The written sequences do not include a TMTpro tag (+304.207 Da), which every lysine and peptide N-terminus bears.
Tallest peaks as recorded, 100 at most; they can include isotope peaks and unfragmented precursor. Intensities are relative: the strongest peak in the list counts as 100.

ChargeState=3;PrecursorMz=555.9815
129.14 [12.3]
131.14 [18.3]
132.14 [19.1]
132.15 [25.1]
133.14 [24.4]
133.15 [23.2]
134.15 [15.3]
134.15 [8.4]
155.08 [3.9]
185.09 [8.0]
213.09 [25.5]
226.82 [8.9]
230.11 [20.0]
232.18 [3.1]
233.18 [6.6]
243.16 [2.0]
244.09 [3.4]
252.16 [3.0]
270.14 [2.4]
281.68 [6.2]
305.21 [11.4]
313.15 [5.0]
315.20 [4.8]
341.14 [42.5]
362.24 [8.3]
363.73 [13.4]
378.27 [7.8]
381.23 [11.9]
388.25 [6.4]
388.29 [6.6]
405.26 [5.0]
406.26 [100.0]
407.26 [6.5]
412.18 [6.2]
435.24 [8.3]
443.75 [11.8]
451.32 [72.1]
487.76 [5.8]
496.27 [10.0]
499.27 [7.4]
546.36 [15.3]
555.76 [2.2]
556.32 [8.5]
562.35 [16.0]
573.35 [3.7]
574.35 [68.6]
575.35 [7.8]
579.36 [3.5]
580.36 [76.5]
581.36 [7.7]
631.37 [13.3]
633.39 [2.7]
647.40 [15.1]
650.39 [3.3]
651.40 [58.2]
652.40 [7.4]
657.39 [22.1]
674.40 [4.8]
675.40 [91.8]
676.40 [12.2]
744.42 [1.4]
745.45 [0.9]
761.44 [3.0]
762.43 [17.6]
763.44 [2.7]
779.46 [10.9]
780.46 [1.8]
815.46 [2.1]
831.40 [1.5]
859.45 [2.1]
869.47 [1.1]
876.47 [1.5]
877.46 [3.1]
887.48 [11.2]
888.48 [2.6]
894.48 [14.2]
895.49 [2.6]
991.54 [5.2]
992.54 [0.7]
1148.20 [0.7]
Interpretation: TPATPDQAEK (prob. 0.99)
Mods: only the fixed ones
Molecular formula: C60[13C]14H122N14[15N]4O24
Error: -0.2 ppm
Bonds covered: 8 of 9
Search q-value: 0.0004
Order not fixed by the main ion series: P2-A3
Assignments:
m/z 406.26: b1
m/z 675.40: b4
m/z 580.36: y2
m/z 451.32: y1
m/z 574.35: b3
m/z 651.40: y3
m/z 341.14: int. PDQ
m/z 213.09: int. PD
m/z 132.15: reporter ion
m/z 133.14: reporter ion
m/z 133.15: reporter ion
m/z 657.39: b4-H2O
m/z 132.14: reporter ion
m/z 131.14: reporter ion
m/z 762.43: y4-NH3
m/z 562.35: y2-H2O
m/z 546.36: a3
m/z 134.15: reporter ion
m/z 647.40: a4
m/z 894.48: y5
m/z 129.14: reporter ion
m/z 676.40: b4 M+1
m/z 381.23: y4-H2O^2+
m/z 305.21: whole tag
m/z 887.48: b6
m/z 779.46: y4
m/z 496.27: y6^2+
m/z 134.15: reporter ion
m/z 185.09: int. PD-CO
m/z 575.35: b3 M+1
m/z 378.27: a1
m/z 581.36: y2 M+1
m/z 652.40: y3 M+1
m/z 407.26: b1 M+1
m/z 412.18: int. PDQA
m/z 281.68: y2-H2O^2+
m/z 487.76: y6-NH3^2+
m/z 991.54: y6
m/z 244.09: int. DQ
m/z 877.46: y5-NH3
m/z 633.39: y3-H2O
m/z 763.44: y4-NH3 M+1
m/z 888.48: b6 M+1
m/z 895.49: y5 M+1
m/z 270.14: int. PAT
m/z 780.46: y4 M+1
m/z 876.47: y5-H2O
m/z 869.47: b6-H2O
m/z 992.54: y6 M+1

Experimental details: Proteolytic enzyme: trypsin. For these measurements the instrument was Orbitrap Fusion Lumos.